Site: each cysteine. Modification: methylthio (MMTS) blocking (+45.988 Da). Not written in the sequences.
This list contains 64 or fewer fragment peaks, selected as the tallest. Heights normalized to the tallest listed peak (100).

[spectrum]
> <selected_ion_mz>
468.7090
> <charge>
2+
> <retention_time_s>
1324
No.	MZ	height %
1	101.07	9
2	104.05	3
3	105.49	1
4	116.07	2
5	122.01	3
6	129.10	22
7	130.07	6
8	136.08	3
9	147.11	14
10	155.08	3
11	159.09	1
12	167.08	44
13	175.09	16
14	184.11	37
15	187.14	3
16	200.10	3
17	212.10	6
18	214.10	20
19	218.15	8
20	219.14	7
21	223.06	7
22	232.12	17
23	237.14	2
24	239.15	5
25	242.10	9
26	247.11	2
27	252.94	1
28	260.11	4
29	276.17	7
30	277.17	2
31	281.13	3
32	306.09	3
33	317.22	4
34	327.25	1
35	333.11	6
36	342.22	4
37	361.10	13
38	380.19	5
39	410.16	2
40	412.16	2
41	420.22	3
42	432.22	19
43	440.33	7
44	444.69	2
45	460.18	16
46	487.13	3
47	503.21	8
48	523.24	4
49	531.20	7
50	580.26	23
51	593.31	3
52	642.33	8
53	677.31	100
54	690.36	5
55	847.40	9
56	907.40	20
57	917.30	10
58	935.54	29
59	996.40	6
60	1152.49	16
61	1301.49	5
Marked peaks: y1 +K (147.11) | y2 +A (218.15) | y3 +V (317.22) | y5 +GC (523.24) | y6 +G (580.26) | y7 +P (677.31) | b2 +QM (260.11) | b2-H2O (242.10) | a1 (101.07) | int PGG (212.10) | int GCV (306.09) | int PGGC (361.10) | imm(M) (104.05)
Best match: QMPGGCVAK (almost certain, 99%)
Calculated mass: 935.4027 Da
Mass error: +0.8 ppm
Explained intensity: 32%
Observed mass: 935.403 Da
Peptide ends: one end was not made by the enzyme
Order not fixed by the main ion series: Q1-M2, G5-C6

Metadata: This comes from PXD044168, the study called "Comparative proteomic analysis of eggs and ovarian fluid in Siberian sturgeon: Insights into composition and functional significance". Biological source: Acipenser baerii. Proteolysis was carried out with trypsin. The mass spectrometer used for acquisition was Orbitrap Exploris 480.